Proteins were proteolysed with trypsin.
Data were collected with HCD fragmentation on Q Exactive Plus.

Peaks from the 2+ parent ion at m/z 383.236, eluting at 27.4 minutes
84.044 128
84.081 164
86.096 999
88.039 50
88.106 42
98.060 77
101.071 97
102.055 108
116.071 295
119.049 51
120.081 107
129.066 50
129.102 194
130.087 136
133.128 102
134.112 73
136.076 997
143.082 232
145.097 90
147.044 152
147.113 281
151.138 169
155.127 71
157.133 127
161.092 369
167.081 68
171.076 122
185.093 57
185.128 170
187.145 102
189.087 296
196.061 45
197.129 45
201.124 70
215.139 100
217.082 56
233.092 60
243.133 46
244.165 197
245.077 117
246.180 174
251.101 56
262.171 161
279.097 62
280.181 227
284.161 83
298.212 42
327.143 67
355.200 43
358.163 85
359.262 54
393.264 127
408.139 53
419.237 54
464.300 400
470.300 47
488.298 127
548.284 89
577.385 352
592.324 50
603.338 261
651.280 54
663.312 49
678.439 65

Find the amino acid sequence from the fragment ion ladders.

The 2+ precursor at m/z 383.236 corresponds to a neutral mass of 764.457 Da.

Stepping through the y ions from the C-terminus, beginning from water plus a proton (19.018):
y1 151.138: +132.120 = K(+4.03)
y2 280.181: +129.043 = E
y3 393.264: +113.083 = L/I
y4 464.300: +71.036 = A
y5 577.385: +113.085 = L/I
y6 678.439: +101.054 = T
Step from the last y ion to MH+: 87.03 = S

Record: peptide STIAIEK(+4.03), matched; mass 764.458 Da, calculated. Telling L from I takes more than these masses.

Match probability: 99%
Explained peaks:
151.138 → y1
280.181 → y2
393.264 → y3
464.300 → y4
577.385 → y5
678.439 → y6
189.087 → b2
133.128 → y1-H2O
134.112 → y1-NH3
262.171 → y2-H2O
171.076 → b2-H2O
284.161 → b3-H2O
355.200 → b4-H2O
161.092 → a2
298.212 → int(IAI)
84.044 → immonium E-H2O
86.096 → immonium L/I
102.055 → immonium E